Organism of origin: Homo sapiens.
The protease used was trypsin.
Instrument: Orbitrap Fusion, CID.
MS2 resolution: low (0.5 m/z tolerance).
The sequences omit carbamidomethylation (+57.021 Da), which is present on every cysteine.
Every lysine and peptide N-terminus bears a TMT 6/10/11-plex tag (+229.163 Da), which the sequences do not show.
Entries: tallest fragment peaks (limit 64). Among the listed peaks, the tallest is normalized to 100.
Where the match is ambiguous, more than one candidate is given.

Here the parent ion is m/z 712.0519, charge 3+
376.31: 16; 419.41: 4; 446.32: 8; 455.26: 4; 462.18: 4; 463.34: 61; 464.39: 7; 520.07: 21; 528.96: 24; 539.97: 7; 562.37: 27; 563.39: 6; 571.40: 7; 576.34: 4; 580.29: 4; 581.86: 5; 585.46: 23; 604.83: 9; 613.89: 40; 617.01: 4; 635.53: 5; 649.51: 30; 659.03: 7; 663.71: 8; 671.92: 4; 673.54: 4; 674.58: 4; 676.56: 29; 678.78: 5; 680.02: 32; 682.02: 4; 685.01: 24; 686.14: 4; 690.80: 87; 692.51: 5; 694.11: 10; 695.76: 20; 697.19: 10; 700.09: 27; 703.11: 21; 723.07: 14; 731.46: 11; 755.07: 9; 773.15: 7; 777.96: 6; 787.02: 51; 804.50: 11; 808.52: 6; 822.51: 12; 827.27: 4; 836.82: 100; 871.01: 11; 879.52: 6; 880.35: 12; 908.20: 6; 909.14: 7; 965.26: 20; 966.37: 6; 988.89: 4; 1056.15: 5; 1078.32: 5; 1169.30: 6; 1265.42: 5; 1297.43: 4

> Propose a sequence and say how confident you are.
GGHVDLTM(+15.99)LGAM(+15.99)QVSK
Confidence in the match: high, 99%

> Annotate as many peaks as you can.
376.31	y1
419.41	y5++
463.34	y2
464.39	y2 isotope
520.07	b8-H2O++
528.96	b8++
539.97	y8++
562.37	y3
563.39	y3 isotope
580.29	b4
585.46	b9++
649.51	b11++
673.54	y4-NH3
690.80	y4
723.07	b12++
787.02	b13++
808.52	b6
836.82	b14++
871.01	b15-H2O++
880.35	b15++